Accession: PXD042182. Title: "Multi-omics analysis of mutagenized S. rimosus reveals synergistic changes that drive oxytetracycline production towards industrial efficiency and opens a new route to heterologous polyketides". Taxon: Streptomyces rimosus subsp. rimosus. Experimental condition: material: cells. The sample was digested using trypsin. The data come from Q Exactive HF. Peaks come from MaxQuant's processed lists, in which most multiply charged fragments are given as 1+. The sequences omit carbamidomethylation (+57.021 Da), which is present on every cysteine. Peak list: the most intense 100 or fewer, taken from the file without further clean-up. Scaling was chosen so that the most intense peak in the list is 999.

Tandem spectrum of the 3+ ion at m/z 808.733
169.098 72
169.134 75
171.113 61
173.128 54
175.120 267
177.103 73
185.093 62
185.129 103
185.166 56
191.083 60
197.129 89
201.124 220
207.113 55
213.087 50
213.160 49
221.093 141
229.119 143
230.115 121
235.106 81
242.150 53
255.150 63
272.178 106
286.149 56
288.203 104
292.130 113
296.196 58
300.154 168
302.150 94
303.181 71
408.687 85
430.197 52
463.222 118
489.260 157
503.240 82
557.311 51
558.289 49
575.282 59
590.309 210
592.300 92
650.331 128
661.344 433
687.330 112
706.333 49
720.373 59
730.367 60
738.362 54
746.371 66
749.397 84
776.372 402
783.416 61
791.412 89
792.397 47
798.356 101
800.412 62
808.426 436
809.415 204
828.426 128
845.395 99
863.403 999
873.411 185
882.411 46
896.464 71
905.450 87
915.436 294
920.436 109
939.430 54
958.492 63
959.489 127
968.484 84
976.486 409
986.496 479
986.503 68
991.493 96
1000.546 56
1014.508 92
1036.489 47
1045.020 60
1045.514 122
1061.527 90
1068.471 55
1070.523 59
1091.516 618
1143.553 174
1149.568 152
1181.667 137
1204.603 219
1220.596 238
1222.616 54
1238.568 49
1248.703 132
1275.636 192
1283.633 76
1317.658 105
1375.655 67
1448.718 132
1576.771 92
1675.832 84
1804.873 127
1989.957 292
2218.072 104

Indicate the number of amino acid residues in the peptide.
21 residues.

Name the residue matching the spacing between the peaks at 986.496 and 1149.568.
It works out to 163.072, which fits tyrosine (Y) (residue mass 163.063).

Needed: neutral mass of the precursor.
From (m/z − 1.00728) × 3 we get 2423.177 Da.

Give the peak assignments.
* 175.120 = y1
* 303.181 = y2
* 489.260 = y3
* 590.309 = y4
* 661.344 = y5
* 776.372 = y6
* 863.403 = y7
* 976.486 = y8
* 1091.516 = y9
* 1204.603 = y10
* 1275.636 = y11
* 230.115 = b3
* 430.197 = b5
* 558.289 = b6
* 687.330 = b7
* 873.411 = b8
* 986.496 = b9
* 1149.568 = b10
* 575.282 = b10(2+)
* 1220.596 = b11
* 1448.718 = b13
* 968.484 = b18(2+)
* 1061.527 = b19(2+)
* 286.149 = y2-17
* 845.395 = y7-18
* 958.492 = y8-18
* 173.128 = int IS-28
* 185.129 = int AL
* 201.124 = int IS
* 207.113 = int YA-28
* 229.119 = int LD
* 235.106 = int YA
* 463.222 = int YALD
* 557.311 = int KEWL

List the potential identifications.
SAAAEKEWLYALDISDATWQR [99%]

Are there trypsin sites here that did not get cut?
No cut occurred after K6, so the count is 1.

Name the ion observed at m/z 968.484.
The signal at m/z 968.484 corresponds to b18(2+), namely the first 18 residues (SAAAEKEWLYALDISDAT), charge 2+.

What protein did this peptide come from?
DUF397 domain-containing protein (SRIMR7_29910, A0ABY3Z8A6), residues 2 to 22.